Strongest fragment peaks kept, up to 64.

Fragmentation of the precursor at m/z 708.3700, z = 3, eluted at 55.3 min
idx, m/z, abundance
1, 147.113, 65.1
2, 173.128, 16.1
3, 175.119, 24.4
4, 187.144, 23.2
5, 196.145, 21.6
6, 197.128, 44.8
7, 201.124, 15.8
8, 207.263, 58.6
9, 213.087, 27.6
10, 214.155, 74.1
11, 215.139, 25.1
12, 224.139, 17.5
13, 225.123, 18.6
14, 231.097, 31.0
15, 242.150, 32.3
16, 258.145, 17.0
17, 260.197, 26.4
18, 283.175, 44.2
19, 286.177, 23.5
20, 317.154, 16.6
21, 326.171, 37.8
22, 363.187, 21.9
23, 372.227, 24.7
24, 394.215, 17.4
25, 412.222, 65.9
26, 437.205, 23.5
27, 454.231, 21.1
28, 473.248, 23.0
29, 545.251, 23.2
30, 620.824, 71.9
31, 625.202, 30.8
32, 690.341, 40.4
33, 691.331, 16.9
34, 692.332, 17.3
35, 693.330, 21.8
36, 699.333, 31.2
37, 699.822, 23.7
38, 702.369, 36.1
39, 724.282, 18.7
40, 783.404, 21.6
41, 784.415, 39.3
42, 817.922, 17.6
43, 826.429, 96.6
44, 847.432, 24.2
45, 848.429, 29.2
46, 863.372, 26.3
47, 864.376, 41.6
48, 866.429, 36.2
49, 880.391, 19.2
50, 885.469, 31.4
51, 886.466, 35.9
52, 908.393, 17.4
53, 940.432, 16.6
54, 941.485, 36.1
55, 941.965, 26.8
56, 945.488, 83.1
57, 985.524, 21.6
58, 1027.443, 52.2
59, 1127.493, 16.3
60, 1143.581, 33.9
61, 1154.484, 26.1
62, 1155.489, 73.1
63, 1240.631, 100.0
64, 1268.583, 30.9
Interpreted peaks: y1 147.113; y3 363.187; y7 848.429; y8 945.488; y8^2+ 473.248; y10 1143.581; y11 1240.631; y11^2+ 620.824; y15^2+ 826.429; b2 242.150; y2-H2O 258.145; y15-NH3^2+ 817.922; b2-H2O 224.139; b2-NH3 225.123; b3-NH3 326.171; b4-H2O 454.231; b8-NH3 866.429; a2 214.155; precursor-H2O^3+ 702.369; int. IS-CO 173.128; int. LT-CO 187.144; int. LT-H2O 197.128; int. IS 201.124; int. PD 213.087; int. LT 215.139; int. TE 231.097; int. PGK 283.175
Candidate: QLTEPGKEPPTPDKEISEK
Estimated probability: 0.90
Modifications: none; Molecular formula: C92H151N23O34; Precursor mass error: +4.1 ppm; Matched intensity: 49%; Taxon: Homo sapiens; Precursor neutral mass: 2122.088 Da; Residues whose order the peaks leave open: Q1-L2, T3-E4, P5-E8, P10-T11, D13-I16, S17-E18

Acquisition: Species sampled: Homo sapiens. The peptide ions were fragmented by HCD.